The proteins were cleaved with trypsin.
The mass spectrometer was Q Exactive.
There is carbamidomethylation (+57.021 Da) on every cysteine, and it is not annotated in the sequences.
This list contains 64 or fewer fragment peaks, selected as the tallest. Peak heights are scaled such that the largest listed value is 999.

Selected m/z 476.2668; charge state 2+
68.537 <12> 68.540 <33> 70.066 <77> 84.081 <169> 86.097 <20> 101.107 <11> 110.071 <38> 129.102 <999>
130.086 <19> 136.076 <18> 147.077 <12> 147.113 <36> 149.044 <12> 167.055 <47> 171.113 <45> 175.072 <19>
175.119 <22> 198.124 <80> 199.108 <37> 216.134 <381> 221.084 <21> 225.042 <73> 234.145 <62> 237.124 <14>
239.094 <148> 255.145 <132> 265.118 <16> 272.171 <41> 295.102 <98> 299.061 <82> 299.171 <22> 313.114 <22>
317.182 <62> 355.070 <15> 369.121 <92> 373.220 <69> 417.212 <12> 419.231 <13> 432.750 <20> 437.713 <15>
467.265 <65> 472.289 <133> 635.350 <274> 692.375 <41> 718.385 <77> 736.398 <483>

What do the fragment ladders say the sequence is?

Charge 2+ and m/z 476.2668 put the neutral mass of the precursor at 950.519 Da.

We read the y series from the C-terminus, starting from water plus a proton (19.018):
y1 175.119: +156.101 = R
y2 272.171: +97.052 = P
y3 373.220: +101.049 = T
y4 472.289: +99.069 = V
y5 635.350: +163.061 = Y
y6 736.398: +101.048 = T
From the final y ion to the whole peptide (MH+): 215.13 = maybe K + S; order not shown

b ladder from the N-terminus, baseline proton = 1.007:
b2 216.134: +215.127 = maybe K + S; order not shown
b3 317.182: +101.048 = T

Reading, N- to C-terminus: [215.127 Da]TYVTPR (unresolved stretches are given as masses).

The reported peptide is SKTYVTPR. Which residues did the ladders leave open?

215.127: SK, 215.127 by calculation
The whole peptide comes to 950.519 Da, against 950.519 measured.

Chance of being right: 99%
Annotated peaks: 736.398 y6, 216.134 b2, 635.350 y5, 84.081 imm K-NH3, 472.289 y4, 255.145 y2-NH3, 198.124 b2-H2O, 718.385 y6-H2O, 70.066 imm P, 373.220 y3, 467.265 prec-H2O^2+, 317.182 b3, 272.171 y2, 199.108 b2-NH3, 175.119 y1, 299.171 b3-H2O, 432.750 y7^2+, 136.076 imm Y, 265.118 int TY, 237.124 int TY-CO, 101.107 imm K